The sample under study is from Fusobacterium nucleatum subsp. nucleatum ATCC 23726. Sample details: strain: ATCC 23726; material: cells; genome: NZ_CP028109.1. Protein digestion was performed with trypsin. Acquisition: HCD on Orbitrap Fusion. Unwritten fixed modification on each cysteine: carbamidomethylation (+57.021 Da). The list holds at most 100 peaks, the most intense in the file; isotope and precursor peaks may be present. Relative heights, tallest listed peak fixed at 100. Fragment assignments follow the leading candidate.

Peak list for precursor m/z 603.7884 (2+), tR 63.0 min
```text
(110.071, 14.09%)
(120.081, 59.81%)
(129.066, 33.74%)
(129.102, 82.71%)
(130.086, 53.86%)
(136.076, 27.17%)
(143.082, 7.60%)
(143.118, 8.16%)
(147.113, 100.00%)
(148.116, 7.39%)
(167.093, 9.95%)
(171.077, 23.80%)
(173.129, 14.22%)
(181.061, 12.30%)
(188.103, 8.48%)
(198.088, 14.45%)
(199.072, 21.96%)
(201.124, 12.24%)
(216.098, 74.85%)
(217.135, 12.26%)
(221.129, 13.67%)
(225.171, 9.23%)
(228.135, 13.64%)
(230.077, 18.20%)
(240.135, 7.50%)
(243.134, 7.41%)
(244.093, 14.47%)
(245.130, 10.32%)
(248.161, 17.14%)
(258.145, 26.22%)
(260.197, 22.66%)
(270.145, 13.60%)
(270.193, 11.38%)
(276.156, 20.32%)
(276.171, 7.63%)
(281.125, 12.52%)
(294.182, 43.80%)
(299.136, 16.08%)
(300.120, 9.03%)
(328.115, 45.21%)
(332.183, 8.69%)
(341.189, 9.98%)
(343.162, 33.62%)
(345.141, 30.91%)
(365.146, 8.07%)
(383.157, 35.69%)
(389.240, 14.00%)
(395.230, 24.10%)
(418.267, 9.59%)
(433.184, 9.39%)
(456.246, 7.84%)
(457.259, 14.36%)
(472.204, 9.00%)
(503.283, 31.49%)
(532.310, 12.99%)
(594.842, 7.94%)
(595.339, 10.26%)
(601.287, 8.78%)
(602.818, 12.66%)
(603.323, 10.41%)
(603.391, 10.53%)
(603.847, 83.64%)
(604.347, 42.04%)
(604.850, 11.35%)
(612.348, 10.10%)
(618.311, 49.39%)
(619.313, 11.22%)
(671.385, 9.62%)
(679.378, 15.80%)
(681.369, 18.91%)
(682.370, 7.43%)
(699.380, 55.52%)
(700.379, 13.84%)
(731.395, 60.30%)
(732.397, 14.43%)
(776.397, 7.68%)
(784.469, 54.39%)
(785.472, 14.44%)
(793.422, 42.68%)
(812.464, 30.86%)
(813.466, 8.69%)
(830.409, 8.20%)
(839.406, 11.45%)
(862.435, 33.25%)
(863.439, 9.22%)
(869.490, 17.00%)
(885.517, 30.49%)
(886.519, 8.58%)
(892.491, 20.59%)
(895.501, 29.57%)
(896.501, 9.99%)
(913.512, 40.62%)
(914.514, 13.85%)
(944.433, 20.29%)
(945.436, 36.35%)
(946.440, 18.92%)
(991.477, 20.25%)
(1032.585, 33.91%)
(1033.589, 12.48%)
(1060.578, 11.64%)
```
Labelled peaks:
- y1-H2O, 129.102
- y1-NH3, 130.086
- y1, 147.113
- y1 iso1, 148.116
- a2, 188.103
- b2-H2O, 198.088
- b2-NH3, 199.072
- b2, 216.098
- y2-H2O, 258.145
- y2, 276.156
- b3-NH3, 328.115
- int(IDN), 343.162
- b3, 345.141
- y3, 389.240
- int(IDNL), 456.246
- int(DNLE), 472.204
- y4, 503.283
- y5-NH3, 601.287
- y5, 618.311
- y5 iso1, 619.313
- y6, 731.395
- y6 iso1, 732.397
- y7, 862.435
- y7 iso1, 863.439
- y8, 991.477
Possible identities:
  TNEMIDNLEK, 99%
Modified residues: none; Explained intensity: 36%; Bonds covered: 8 of 9; Protein match: Adhesion protein FadA (HMPREF0397_2095, D5RFW0); Location: 115-124; Observed mass: 1205.562 Da; Order not shown by the fragments: T1-N2
Probable second peptide in the scan: RLPGTSSITFK, charge 2, m/z 603.85; its peaks: b2 270.193, y2 294.182, y3 395.230, b6 612.348, b7 699.380, b8 812.464, b9 913.512, b10 1060.578